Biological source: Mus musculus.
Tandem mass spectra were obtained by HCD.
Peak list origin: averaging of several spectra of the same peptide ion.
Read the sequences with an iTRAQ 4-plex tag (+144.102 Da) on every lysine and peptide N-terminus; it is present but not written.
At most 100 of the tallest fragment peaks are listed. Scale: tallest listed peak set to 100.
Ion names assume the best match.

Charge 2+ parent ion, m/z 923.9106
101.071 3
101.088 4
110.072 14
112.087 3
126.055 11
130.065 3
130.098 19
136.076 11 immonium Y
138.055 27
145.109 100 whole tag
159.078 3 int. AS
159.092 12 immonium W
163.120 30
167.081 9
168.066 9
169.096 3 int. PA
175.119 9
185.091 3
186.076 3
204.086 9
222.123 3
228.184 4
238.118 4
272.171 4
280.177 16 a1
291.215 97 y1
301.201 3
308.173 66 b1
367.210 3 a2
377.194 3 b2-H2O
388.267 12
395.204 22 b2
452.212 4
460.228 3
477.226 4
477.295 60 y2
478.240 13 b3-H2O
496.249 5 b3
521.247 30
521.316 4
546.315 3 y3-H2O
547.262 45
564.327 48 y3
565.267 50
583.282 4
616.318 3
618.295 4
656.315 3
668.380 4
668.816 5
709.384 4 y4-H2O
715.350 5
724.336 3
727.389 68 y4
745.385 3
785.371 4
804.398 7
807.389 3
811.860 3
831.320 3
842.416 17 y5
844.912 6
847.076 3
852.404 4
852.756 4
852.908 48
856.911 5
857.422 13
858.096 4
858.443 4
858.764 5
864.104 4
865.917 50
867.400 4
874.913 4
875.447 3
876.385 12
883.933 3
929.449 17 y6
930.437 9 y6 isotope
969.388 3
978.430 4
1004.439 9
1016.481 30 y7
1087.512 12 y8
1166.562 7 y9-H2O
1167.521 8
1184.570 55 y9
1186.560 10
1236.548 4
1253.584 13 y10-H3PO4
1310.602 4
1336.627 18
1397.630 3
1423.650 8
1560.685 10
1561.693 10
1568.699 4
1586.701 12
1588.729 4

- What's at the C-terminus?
  Lysine, symbol K.

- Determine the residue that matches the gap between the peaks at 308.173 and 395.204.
  Delta = 87.031; match: serine (S) (residue mass 87.032).

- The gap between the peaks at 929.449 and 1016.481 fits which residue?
  Delta = 87.032; match: serine (S) (residue mass 87.032).

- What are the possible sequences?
  YSTS[Phospho]PASSDYSWK
Confidence: high